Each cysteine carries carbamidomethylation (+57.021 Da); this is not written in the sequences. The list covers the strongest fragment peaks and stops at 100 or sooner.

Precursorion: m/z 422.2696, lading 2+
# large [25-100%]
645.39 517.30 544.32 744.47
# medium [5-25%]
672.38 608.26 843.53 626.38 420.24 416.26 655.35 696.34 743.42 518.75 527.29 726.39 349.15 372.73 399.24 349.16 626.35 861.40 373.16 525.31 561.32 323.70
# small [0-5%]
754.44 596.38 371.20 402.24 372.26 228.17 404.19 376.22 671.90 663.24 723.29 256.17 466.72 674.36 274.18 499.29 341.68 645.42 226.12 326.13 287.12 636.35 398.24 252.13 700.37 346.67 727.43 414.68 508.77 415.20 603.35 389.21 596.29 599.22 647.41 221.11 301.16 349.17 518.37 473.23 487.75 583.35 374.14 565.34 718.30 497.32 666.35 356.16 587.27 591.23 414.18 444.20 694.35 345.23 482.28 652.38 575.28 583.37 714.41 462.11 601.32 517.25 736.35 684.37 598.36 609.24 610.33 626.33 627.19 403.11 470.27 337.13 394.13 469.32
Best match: VVKPTATK (confidence 0.98)
Formula: C38H70N10O11
Calculated monoisotopic mass: 842.5226 Da
Mass error: +2.5 ppm
Matched intensity: 38%
Bonds covered: 5 of 7
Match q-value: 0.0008
Precursor neutral mass: 842.525 Da
Order not fixed by the main ion series: T5-A6, T7-K8
Assigned peaks: 420.24 y4 | 517.30 y5 | 645.39 y6 | 744.47 y7 | 372.73 y7++ | 596.38 b6 | 402.24 y4-H2O | 499.29 y5-H2O | 727.43 y7-NH3 | 843.53 precursor | 398.24 internal KPTA

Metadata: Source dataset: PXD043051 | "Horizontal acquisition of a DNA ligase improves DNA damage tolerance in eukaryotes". The sample derives from Adineta vaga. Digestion protease: trypsin. Instrument | timsTOF Pro.